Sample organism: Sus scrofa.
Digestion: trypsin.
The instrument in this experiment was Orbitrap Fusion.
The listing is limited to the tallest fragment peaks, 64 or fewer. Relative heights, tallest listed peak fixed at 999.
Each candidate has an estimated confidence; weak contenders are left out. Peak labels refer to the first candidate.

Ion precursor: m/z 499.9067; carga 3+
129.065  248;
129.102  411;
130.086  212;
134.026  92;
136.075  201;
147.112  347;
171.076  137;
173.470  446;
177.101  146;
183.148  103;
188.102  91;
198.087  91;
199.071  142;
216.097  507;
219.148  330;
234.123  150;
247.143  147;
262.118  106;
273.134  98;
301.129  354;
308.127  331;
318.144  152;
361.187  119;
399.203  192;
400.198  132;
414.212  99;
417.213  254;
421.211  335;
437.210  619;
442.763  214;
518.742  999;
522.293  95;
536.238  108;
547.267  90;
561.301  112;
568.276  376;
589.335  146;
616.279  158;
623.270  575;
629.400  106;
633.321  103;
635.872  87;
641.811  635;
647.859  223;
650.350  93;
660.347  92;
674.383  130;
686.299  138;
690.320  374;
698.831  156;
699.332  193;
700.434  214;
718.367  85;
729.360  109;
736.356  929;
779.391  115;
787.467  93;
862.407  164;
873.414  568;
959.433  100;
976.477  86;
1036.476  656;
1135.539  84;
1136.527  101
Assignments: y1 147.11, y2 308.13, y3 421.21, y4 536.24, y5 623.27, y6 736.36, y7 873.41, y7^2+ 437.21, y8 1036.48, y8^2+ 518.74, y9 1135.54, y9^2+ 568.28, y10^2+ 641.81, y11^2+ 698.83, b2 216.10, y1-H2O 129.10, y1-NH3 130.09, y11-NH3^2+ 690.32, b2-H2O 198.09, b2-NH3 199.07, a2 188.10, int FV-CO 219.15, int NF-CO 234.12, int FV 247.14, int NF 262.12, int YH-CO 273.13, int YH 301.13, int NFV 361.19, int VYH 400.20, int YHL 414.21, int FVYH 547.27, immonium Y 136.08, y11^2+ M+1 699.33
Hits:
1. TNFVYHLSDLC(+58.01)K [very strong]
PTMs: carboxymethylation on C11
Elemental formula: C67H100N16O21S
Calculated monoisotopic mass: 1496.6970 Da
Explained intensity: 70%
Bond coverage: 11 of 11
Source protein: Joining chain of multimeric IgA and IgM (JCHAIN, A0A8D0VP72)
Location: 110-121
Neutral mass: 1496.698 Da
Stretches of unproven order: none